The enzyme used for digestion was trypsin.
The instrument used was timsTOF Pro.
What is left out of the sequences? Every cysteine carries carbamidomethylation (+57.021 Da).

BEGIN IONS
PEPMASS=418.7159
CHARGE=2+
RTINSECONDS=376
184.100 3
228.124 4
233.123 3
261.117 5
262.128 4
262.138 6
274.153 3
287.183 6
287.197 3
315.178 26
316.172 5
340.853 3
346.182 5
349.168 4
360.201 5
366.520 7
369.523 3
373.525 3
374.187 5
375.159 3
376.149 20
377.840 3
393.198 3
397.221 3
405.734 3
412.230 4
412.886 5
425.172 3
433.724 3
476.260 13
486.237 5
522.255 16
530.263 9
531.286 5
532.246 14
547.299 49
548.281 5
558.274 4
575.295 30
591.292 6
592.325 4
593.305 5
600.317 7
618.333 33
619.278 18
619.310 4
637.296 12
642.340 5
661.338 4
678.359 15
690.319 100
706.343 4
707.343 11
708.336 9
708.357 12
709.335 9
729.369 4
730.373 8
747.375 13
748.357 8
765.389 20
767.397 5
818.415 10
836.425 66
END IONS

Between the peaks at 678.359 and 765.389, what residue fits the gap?
The two peaks differ by 87.030; this matches serine (S), residue mass 87.032.

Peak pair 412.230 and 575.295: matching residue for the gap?
A gap of 163.065 fits tyrosine (Y), residue mass 163.063.

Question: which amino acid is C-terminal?
Lysine [K].

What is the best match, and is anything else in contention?
ASRPYDK
Confidence: very strong, 99%

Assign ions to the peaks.
262.14 = y2; 287.18 = a3; 315.18 = b3; 374.19 = y6-H2O 2+; 376.15 = internal PYD; 412.23 = b4; 522.26 = y4; 547.30 = a5; 558.27 = b5-NH3; 575.30 = b5; 661.34 = y5-NH3; 678.36 = y5; 690.32 = b6; 747.38 = y6-H2O; 748.36 = y6-NH3; 765.39 = y6; 836.43 = p

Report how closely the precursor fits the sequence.
The mass error is -1.9 ppm, as the calculated m/z is 418.7167.

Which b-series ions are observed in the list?
b3, b4, b5 and b6.